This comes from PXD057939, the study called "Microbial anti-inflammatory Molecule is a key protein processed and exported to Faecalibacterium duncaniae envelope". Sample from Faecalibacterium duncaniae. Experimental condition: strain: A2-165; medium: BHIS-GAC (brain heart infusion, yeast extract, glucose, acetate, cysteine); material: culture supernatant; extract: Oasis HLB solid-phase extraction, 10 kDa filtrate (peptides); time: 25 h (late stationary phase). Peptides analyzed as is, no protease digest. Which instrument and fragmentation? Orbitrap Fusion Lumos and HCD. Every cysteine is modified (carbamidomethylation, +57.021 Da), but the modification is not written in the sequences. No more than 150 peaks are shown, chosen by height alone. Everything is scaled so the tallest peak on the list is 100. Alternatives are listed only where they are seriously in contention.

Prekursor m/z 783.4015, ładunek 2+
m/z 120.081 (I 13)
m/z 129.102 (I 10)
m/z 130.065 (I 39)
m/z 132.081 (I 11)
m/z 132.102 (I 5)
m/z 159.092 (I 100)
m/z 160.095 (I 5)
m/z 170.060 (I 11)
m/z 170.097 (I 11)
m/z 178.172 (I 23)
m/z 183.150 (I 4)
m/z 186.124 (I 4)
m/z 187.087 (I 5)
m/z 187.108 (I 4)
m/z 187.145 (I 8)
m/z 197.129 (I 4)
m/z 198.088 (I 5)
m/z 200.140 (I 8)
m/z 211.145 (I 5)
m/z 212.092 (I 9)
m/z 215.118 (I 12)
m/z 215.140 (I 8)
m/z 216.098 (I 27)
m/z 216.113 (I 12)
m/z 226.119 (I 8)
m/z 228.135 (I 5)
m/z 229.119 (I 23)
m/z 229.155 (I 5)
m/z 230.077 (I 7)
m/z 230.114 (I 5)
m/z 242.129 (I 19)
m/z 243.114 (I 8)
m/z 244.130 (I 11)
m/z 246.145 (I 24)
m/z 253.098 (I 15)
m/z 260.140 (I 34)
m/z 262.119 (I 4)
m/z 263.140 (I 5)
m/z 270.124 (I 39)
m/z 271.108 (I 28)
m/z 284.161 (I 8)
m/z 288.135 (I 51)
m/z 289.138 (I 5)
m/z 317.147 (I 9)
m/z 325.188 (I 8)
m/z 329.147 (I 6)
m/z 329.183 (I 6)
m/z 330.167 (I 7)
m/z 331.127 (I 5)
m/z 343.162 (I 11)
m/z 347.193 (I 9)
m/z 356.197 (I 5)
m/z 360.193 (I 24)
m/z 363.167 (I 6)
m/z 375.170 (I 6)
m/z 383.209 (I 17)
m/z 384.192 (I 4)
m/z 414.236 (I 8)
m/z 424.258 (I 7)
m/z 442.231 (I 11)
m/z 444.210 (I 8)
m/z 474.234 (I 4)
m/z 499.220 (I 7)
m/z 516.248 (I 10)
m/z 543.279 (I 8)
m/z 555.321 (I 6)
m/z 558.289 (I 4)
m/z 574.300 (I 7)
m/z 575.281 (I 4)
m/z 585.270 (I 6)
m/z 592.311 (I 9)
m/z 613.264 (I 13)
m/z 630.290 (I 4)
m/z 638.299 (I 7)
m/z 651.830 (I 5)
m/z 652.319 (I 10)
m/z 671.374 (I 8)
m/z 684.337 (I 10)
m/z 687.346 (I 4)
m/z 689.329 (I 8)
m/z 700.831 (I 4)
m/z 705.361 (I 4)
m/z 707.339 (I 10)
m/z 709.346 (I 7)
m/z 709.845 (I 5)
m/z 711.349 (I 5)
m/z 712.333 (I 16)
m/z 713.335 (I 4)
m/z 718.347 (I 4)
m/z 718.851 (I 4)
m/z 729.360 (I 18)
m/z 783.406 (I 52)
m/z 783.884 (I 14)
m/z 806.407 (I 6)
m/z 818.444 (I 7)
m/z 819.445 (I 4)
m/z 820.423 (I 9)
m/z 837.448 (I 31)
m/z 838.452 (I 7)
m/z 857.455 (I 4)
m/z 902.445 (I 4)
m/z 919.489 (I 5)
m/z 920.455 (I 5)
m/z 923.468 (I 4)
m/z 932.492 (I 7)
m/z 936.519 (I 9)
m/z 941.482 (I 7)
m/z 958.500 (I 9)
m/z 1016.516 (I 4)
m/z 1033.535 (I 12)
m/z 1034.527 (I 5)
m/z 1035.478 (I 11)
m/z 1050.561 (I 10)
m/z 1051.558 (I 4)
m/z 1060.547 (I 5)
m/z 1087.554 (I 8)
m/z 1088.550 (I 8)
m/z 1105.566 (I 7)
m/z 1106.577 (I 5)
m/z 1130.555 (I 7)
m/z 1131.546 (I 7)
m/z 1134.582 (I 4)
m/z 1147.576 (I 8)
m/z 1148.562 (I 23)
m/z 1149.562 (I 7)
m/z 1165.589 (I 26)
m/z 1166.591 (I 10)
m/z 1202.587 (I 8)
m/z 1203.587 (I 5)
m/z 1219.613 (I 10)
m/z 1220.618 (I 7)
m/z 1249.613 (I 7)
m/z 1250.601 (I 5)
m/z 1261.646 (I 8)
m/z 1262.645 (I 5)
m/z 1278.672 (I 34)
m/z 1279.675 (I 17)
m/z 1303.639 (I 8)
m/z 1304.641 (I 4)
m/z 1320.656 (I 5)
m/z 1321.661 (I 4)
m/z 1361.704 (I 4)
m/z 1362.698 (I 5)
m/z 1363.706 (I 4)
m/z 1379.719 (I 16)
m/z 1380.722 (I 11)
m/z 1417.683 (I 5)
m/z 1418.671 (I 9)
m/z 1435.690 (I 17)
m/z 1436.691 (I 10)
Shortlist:
1. WTLDNVKTFNTNI	confident
Mods: none; Calculated monoisotopic mass: 1564.7886 Da; Error: -0.1 ppm; Explained intensity: 60%; Backbone bonds with an ion: 12 of 12; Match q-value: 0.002; Protein: Microbial anti-inflammatory molecule (FAEPRAA2165_01342, C7H4X2); Location: 36-48; Precursor neutral mass: 1564.788 Da; Order not shown by the fragments: none
Marked peaks: imm(F) at 120.081, y1 at 132.102, imm(W) at 159.092, imm(W) M+1 at 160.095, int. TL-CO at 187.145, int. TL-H2O at 197.129, int. NT-H2O at 198.088, int. TL at 215.140, int. NT at 216.098, y2-H2O at 228.135, y2-NH3 at 229.119, int. DN at 230.077, y2 at 246.145, a2 at 260.140, int. FN at 262.119, b2-H2O at 270.124, b2 at 288.135, b2 M+1 at 289.138, int. DNV at 329.147, y3-H2O at 329.183, y3-NH3 at 330.167, int. LDN at 343.162, y3 at 347.193, int. TFN at 363.167, b3-H2O at 383.209, int. LDNV at 442.231, y4-NH3 at 444.210, b4 at 516.248, b5-NH3 at 613.264, b5 at 630.290, b11-H2O(2+) at 651.830, b11-NH3(2+) at 652.319, y6 at 709.346, b6-H2O at 711.349, b6-NH3 at 712.333, b6-NH3 M+1 at 713.335, b6 at 729.360, precursor(2+) at 783.406, y7-NH3 at 820.423, y7 at 837.448, y7 M+1 at 838.452, b7 at 857.455, y8-NH3 at 919.489, y8 at 936.519, b8-NH3 at 941.482, b8 at 958.500, y9-NH3 at 1033.535, y9 at 1050.561, y9 M+1 at 1051.558, b9-H2O at 1087.554, b9-H2O M+1 at 1088.550, b9 at 1105.566, b9 M+1 at 1106.577, y10-H2O at 1147.576, y10-NH3 at 1148.562, y10-NH3 M+1 at 1149.562, y10 at 1165.589, y10 M+1 at 1166.591, b10-NH3 at 1202.587, b10-NH3 M+1 at 1203.587, b10 at 1219.613, b10 M+1 at 1220.618, y11-NH3 at 1261.646, y11-NH3 M+1 at 1262.645, y11 at 1278.672, y11 M+1 at 1279.675, b11-NH3 at 1303.639, b11-NH3 M+1 at 1304.641, b11 at 1320.656, b11 M+1 at 1321.661, y12-H2O at 1361.704, y12-NH3 at 1362.698, y12-NH3 M+1 at 1363.706, y12 at 1379.719, y12 M+1 at 1380.722, b12-NH3 at 1417.683